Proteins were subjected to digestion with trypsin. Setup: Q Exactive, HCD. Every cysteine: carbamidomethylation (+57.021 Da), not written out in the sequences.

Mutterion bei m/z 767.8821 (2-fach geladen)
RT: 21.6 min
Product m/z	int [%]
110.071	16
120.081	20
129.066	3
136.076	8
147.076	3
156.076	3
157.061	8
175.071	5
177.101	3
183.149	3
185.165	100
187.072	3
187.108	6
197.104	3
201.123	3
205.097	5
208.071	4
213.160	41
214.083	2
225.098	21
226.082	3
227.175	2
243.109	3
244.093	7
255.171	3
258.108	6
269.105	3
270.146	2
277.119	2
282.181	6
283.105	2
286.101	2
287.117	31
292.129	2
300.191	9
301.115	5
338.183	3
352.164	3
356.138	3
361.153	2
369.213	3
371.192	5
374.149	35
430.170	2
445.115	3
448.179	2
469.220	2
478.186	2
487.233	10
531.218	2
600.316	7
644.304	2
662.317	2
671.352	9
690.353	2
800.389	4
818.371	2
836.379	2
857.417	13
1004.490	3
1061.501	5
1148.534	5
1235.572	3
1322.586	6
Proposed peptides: no peptide assigned